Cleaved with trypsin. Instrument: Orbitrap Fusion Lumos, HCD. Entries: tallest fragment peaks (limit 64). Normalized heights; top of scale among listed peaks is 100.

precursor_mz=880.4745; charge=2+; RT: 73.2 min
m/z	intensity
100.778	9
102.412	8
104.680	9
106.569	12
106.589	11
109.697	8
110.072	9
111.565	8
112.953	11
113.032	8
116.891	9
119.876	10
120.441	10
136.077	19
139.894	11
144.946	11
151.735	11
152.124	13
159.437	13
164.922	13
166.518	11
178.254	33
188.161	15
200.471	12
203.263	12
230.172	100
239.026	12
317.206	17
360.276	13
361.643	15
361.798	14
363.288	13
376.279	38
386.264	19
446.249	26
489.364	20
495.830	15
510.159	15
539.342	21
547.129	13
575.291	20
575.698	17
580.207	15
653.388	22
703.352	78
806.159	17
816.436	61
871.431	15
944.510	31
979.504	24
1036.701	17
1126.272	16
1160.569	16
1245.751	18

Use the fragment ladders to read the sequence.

The precursor ion at m/z 880.4745 carries charge 2+, so its neutral mass is 1758.934 Da.

The y series goes from the C-terminus, and its starting value is water plus a proton (19.018):
y1 376.279: +357.261 = K(+229.16)
y2 539.342: +163.063 = Y
y3 653.388: +114.046 = N
y5 944.510: +291.122 = maybe Q + Y; order not shown
Final y -> MH+: 815.43 = a gap, not read here

Start at 1.007 (a proton) and follow the b series from the N-terminus:
b1 317.206: +316.199 = S with the terminal +229.16
b2 446.249: +129.043 = E
b3 575.291: +129.042 = E
b4 703.352: +128.061 = Q
b5 816.436: +113.084 = L/I
b6 979.504: +163.068 = Y

Between the cleavages of b 979.504 and y 653.388, by the precursor mass: 128.06 = Q

With a calculated mass of 1758.919 Da, [TMT6plex]-SEEQLYQNYK[TMT6plex] is the matched peptide. The ladders do not distinguish L from I.

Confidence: near certain
Annotated peaks: 376.28 y1 | 539.34 y2 | 653.39 y3 | 944.51 y5 | 317.21 b1 | 446.25 b2 | 575.29 b3 | 703.35 b4 | 816.44 b5 | 979.50 b6 | 136.08 immonium Y | 230.17 whole tag